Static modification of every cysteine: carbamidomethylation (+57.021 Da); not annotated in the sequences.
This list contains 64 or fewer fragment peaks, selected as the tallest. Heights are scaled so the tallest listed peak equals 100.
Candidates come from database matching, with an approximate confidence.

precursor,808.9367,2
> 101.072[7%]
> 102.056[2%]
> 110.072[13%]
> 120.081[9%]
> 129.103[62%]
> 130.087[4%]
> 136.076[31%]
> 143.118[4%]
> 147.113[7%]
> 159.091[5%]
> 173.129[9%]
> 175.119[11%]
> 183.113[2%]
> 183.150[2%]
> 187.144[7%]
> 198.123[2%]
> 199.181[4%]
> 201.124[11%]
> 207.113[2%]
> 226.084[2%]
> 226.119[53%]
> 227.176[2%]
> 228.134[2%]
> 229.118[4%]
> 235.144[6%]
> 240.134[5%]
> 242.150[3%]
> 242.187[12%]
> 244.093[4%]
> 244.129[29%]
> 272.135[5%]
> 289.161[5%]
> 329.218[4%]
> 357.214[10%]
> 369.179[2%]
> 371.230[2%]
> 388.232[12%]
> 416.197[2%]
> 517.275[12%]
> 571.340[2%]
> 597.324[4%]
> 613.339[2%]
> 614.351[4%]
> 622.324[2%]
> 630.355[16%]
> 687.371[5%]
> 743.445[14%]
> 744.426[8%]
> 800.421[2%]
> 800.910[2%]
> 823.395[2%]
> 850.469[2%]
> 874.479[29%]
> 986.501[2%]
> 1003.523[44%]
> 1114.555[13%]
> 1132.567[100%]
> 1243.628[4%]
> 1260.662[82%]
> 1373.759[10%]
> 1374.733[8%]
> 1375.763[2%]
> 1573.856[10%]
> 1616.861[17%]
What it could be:
* (carb)-SIIKEEMLLEVNR (confidence 90%)
PTMs: carbamylation on the N-terminus; Monoisotopic mass: 1615.8603 Da; From protein: Choline kinase alpha (CHKA, P35790); Precursor neutral mass: 1615.859 Da
Fragment ions:
y9: 1132.567
y10: 1260.662
b2-H2O: 226.119
y8: 1003.523
b2: 244.129
y7: 874.479
precursor: 1616.861
y5: 630.355
y6: 743.445
y9-H2O: 1114.555
internal IK: 242.187
y4: 517.275
y3: 388.232
y1: 175.119
internal EV-CO: 201.124
y11: 1373.759
b3: 357.214
y11 2+: 687.371
y2: 289.161
y2-NH3: 272.135
b5: 614.351
b5-NH3: 597.324
y10-NH3: 1243.628
internal EV: 229.118
internal II-CO: 199.181
a3: 329.218
internal II: 227.176
y5-NH3: 613.339
internal IKE: 371.230
y8-NH3: 986.501
y10-NH3 2+: 622.324
precursor-NH3 2+: 800.421
Imm-E: 102.056

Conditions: Sample: Homo sapiens. Sample details: strain: MCF7; material: whole cell lysate; extract: affinity pull-down on immobilised UNC0965 (biotinylated UNC0638). The sample was digested using trypsin. MS used: Q Exactive. Fragments with a clear isotope pattern were recalculated as singly charged ions.